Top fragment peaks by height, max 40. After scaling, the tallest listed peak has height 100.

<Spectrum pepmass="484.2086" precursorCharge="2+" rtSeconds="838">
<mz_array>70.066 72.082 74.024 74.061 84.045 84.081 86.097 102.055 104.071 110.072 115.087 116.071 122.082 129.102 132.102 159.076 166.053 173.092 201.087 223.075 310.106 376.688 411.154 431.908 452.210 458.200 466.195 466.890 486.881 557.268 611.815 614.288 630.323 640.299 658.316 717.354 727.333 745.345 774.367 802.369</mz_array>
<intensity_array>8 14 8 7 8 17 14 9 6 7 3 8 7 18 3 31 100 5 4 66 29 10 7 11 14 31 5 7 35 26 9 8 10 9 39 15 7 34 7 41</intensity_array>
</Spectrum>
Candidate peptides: {"REGDVTSGM(+15.99)": 0.90}
Mods: oxidation on M9 | Chemical formula: C36H62N12O17S | Matched intensity: 71% | Bond coverage: 5 of 8 | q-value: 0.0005 | Source protein: Zinc finger RNA-binding protein (ZFR, Q96KR1) | Protein positions: 878-886 | Species: Homo sapiens | Neutral mass: 966.403 Da | Residues whose order the peaks leave open: R1-D4
Matched peaks: imm. V = 72.082, imm. T = 74.061, imm. E-H2O = 84.045, imm. E = 102.055, y2-CH4SO = 159.076, y1 = 166.053, y2 = 223.075, y3 = 310.106, y4 = 411.154, parent-CH4SO++ = 452.210, b4 = 458.200, b5 = 557.268, a6 = 630.323, b6-H2O = 640.299, b6 = 658.316, a7 = 717.354, b7-H2O = 727.333, b7 = 745.345, b8 = 802.369

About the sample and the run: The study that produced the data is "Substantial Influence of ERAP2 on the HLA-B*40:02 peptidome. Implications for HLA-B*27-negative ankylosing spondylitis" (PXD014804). The biological source of the sample is Homo sapiens. Recorded for this sample: strain: HMy2.C1R transfected with HLA-B*40:02; material: B lymphoblastoid cells; extract: HLA class I-bound peptides (W6/32 immunoaffinity, acid elution). The workflow contained no protease digestion step. Tandem mass spectra were obtained on Q Exactive by means of HCD fragmentation.